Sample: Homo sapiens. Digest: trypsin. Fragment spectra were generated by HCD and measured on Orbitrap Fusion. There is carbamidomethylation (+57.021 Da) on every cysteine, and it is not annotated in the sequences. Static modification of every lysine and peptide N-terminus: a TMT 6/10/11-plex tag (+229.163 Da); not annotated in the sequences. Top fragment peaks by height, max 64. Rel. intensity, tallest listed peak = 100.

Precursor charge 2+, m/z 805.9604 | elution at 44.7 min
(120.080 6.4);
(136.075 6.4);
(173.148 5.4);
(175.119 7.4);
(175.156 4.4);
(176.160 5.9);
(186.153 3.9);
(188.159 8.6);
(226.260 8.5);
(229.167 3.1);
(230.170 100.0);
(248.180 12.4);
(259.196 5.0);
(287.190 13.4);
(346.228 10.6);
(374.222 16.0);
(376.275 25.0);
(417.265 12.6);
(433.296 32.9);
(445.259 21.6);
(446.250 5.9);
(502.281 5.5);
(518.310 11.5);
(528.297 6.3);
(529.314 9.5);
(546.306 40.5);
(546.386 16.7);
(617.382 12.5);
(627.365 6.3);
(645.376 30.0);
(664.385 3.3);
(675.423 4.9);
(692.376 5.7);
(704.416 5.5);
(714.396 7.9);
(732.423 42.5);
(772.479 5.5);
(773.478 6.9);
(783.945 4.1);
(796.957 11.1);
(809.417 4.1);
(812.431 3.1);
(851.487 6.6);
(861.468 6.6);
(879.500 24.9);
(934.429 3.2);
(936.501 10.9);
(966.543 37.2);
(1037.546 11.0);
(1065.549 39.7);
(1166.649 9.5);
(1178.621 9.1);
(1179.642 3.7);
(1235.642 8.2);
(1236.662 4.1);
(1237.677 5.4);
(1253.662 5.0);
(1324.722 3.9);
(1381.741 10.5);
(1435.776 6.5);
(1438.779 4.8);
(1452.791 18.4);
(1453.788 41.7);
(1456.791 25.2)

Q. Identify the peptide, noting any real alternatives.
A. GSATVSFGELGK [0.99]

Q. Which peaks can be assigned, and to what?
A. 120.08 is imm(F), 230.17 is tag ion, 259.20 is a1, 287.19 is b1, 346.23 is a2, 374.22 is b2, 376.28 is y1, 417.27 is a3, 433.30 is y2, 445.26 is b3, 518.31 is a4, 528.30 is b4-H2O, 546.31 is b4, 546.39 is y3, 617.38 is a5, 627.37 is b5-H2O, 645.38 is b5, 675.42 is y4, 714.40 is b6-H2O, 796.96 is prec-H2O²⁺, 861.47 is b7-H2O, 879.50 is y6, 936.50 is b8, 966.54 is y7, 1037.55 is a9, 1065.55 is b9, 1166.65 is y9, 1178.62 is b10, 1235.64 is b11, 1324.72 is y11

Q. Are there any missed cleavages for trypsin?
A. Zero missed sites.

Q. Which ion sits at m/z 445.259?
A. The identity of the m/z 445.259 peak is b3: the first 3 residues (GSA), charge 1+.

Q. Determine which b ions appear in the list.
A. b1, b2, b3, b4, b5, b8, b9, b10 and b11.

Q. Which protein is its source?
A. Arginine-hydroxylase NDUFAF5, mitochondrial (NDUFAF5, Q5TEU4), residues 322 to 333.